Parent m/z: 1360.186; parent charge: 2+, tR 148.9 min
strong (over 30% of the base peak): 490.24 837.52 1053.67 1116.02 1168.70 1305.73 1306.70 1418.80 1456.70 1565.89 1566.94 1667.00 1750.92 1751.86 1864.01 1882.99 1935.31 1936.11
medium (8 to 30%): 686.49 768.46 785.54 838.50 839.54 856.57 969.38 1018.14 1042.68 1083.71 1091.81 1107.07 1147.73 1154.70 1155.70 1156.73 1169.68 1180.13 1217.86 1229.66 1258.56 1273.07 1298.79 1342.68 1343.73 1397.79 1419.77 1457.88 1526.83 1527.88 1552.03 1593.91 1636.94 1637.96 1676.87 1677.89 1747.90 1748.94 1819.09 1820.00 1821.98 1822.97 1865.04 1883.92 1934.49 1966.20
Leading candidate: (+57.02)-FGVEPVVAINAFIHDTDAEVEYVK (confidence 0.50)
Peak assignments:
b4: 490.24
b6: 686.49
b7: 785.54
y7: 837.52
b8-NH3: 839.54
b8: 856.57
y9: 1053.67
b10: 1083.71
b20²⁺: 1091.81
y20²⁺: 1116.02
b11: 1154.70
b11 isotope: 1155.70
y10: 1168.70
y10 isotope: 1169.68
y21²⁺: 1180.13
y23²⁺: 1258.56
y11: 1305.73
y11 isotope: 1306.70
b13-NH3: 1397.79
y12: 1418.80
y12 isotope: 1419.77
b14: 1552.03
y13: 1565.89
y13 isotope: 1566.94
y14: 1636.94
y14 isotope: 1637.96
b15: 1667.00
y15: 1750.92
y15 isotope: 1751.86
y16: 1864.01
b17: 1882.99
b17 isotope: 1883.92
y17: 1935.31
y17 isotope: 1936.11

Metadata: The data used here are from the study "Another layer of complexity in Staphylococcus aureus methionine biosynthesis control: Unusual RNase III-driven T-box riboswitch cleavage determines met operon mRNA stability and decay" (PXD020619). Derived from Staphylococcus aureus subsp. aureus str. Newman. The digest was prepared with trypsin. Fragmentation mode: CID. Fragment m/z values are accurate only to about 0.5.